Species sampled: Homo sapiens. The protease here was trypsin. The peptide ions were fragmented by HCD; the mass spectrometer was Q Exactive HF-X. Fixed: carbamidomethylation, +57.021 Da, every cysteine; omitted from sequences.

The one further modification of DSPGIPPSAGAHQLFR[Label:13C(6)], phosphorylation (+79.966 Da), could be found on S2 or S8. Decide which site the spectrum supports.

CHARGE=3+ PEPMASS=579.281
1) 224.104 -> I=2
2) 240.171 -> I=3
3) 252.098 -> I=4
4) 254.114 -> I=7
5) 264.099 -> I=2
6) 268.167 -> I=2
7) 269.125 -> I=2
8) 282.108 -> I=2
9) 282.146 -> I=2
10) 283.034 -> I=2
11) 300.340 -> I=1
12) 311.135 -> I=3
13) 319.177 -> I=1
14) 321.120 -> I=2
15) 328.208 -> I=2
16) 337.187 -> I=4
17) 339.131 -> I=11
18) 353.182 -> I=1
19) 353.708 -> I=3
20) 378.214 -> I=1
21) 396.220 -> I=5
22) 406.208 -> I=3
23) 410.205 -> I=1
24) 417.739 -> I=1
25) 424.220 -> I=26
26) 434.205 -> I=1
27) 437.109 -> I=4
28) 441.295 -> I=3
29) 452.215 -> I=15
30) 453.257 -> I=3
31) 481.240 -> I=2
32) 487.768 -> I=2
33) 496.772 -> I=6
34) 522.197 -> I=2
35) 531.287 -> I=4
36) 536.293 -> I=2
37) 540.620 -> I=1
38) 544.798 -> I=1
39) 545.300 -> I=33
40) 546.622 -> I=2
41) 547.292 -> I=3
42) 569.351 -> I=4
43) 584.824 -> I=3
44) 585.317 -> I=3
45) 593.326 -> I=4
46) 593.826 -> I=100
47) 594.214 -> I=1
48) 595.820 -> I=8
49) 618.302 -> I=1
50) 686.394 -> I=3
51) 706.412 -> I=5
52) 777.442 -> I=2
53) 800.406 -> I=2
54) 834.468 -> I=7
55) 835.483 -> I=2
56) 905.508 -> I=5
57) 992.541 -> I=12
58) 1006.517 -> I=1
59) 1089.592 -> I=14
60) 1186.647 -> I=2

The residue carrying it is S2: DS[Phospho]PGIPPSAGAHQLFR[Label:13C(6)]. The ions y10^2+ at 545.300, y11^2+ at 593.826 and y10 at 1089.592 fit S2 and not S8.

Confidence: 0.99
Assigned peaks: 328.208: y2, 441.295: y3, 569.351: y4, 706.412: y5, 353.708: y5^2+, 777.442: y6, 834.468: y7, 417.739: y7^2+, 905.508: y8, 453.257: y8^2+, 992.541: y9, 496.772: y9^2+, 1089.592: y10, 545.300: y10^2+, 1186.647: y11, 593.826: y11^2+, 283.034: b2, 437.109: b4, 487.768: y9-H2O^2+, 536.293: y10-H2O^2+, 584.824: y11-H2O^2+, 585.317: y11-NH3^2+, 282.108: b3-H3PO4, 339.131: b4-H3PO4, 452.215: b5-H3PO4, 546.622: p-H3PO4^3+, 268.167: int(PGI), 282.146: int(PPS), 353.182: int(PPSA), 410.205: int(PPSAG), 481.240: int(PPSAGA)